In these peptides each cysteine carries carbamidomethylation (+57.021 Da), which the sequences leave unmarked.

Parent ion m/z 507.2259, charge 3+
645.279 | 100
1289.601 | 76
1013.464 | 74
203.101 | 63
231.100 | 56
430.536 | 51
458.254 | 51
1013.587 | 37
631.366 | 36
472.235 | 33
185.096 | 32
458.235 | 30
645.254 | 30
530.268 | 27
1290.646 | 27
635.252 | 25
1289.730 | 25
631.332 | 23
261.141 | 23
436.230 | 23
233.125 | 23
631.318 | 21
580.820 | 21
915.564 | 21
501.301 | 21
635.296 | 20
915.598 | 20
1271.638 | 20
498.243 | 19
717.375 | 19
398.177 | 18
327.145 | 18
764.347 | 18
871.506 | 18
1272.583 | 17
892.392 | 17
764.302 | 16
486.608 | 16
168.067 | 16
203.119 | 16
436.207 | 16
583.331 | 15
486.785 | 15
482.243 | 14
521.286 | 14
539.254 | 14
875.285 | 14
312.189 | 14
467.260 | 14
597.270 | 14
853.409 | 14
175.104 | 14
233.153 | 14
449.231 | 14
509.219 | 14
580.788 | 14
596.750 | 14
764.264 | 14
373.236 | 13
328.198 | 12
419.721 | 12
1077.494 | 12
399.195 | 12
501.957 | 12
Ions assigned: {"y2 +HR": 312.189, "y4 +YC": 635.252, "y5 +E": 764.302, "y6 +Q": 892.392, "y8 +NA": 1077.494, "y8^2": 539.254, "y9^2 +D": 596.750, "y10^2 +P": 645.279, "b2 +TE": 231.100, "a2": 203.101, "internal-PDNA": 398.177}
Candidate: TEPDNAQEYCHR (near certain)
Modified residues: only the fixed ones
Calculated mass: 1518.6158 Da
Error: +26.4 ppm
Bonds covered: 7 of 11
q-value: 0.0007

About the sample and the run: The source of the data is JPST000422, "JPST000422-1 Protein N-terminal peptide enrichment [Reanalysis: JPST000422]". Development of CHAMP, a method enriching protein N-terminal peptides by TrypN digestion followed by strong cation exchange chromatography without chemical derivatization. These runs are gradient SCX fractions of TrypN-digested HEK293T cell lysate peptides, each analysed by nanoLC-MS/MS to map where N-terminal and internal peptides elute. Proteolytic enzyme: trypsin. Instrument used: Orbitrap Fusion Lumos.